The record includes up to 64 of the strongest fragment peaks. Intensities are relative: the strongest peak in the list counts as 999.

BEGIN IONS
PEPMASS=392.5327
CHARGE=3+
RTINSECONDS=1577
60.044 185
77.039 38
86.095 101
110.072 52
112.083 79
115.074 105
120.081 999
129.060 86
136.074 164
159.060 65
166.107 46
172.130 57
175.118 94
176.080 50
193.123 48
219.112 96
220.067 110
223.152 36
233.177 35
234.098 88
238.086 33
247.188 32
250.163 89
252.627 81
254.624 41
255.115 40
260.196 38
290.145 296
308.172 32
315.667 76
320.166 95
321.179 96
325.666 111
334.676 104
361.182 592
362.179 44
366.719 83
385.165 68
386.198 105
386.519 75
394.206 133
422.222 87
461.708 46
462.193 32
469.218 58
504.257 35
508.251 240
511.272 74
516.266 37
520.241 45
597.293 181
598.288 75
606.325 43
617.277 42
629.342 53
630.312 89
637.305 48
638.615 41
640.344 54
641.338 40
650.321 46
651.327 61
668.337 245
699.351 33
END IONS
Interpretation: SLHTTGAFADR
Conf.: very strong
Other contenders: none close
Modified residues: none; Chemical formula: C50H78N16O17; Error: +2.7 ppm; Bonds covered: 5 of 10; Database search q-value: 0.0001; Precursor neutral mass: 1174.576 Da; Order taken from the database: S1-G6
Ion assignments: 175.118 [y_1], 290.145 [y_2], 361.182 [y_3], 508.251 [y_4], 597.293 [b_6], 668.337 [b_7], 334.676 [b_7++], 320.166 [b_3-H2O], 650.321 [b_7-H2O], 325.666 [b_7-H2O++], 60.044 [a_1], 640.344 [a_7], 219.112 [AF internal], 86.095 [L/I immonium], 110.072 [H immonium], 120.081 [F immonium]

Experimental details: The analysed material came from Haloferax mediterranei ATCC 33500. Experimental condition: strain: R-4 (ATCC 33500); material: membrane fraction (detergent micelles); genotype: wild type; treatment: anaerobic with 50 mM nitrate (denitrifying); time: 6 days anaerobic incubation; medium: 20% salt water with 0.5% yeast extract; extract: Triton X-100 solubilised membrane proteins; method: reversed-phase peptide LC, positive ESI QTOF, Auto MS/MS. Digestion of the proteins employed trypsin. Spectra were acquired by CID fragmentation.